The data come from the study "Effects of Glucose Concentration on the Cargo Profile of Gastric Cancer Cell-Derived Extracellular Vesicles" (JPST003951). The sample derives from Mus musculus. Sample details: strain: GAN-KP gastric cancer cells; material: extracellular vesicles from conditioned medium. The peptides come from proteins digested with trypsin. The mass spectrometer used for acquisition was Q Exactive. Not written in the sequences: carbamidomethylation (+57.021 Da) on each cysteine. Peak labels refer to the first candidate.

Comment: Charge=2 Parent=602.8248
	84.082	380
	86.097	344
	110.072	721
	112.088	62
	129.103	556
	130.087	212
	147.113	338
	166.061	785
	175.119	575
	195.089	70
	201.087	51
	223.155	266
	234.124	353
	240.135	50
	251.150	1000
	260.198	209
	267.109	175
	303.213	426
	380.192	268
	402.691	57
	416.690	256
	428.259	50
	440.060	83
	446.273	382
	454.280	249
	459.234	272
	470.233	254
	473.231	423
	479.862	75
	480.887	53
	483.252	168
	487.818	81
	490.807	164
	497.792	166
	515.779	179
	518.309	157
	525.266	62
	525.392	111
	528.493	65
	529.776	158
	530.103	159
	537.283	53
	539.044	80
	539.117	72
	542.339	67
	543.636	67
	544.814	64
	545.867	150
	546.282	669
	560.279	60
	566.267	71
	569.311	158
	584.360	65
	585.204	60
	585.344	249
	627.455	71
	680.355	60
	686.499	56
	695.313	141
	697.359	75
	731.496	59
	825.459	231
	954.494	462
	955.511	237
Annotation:
ion	m/z
y1	147.113
y2	260.198
y4	454.280
y5	569.311
y6	697.359
y7	825.459
y8	954.494
y9^2	546.282
b2	251.150
b3	380.192
b8^2	473.231
b9^2	529.776
y1-H2O	129.103
y1-NH3	130.087
y9-H2O^2	537.283
a2	223.155
int GH	195.089
int HE	267.109
imm(K-NH3)	84.082
imm(L/I)	86.097
imm(H)	110.072
Possible peptides: {"IHEKQDGHIK": "99%"}
Modified residues: none
Precursor mass error: -0.8 ppm
Intensity explained: 51%
Bond coverage: 8 of 9
Source protein: Signal peptidase complex catalytic subunit SEC11A (Sec11a, Q9R0P6)
Residues: 101-110
Protein's organism: Mus musculus
Measured neutral mass: 1203.635 Da
Order not shown by the fragments: G7-H8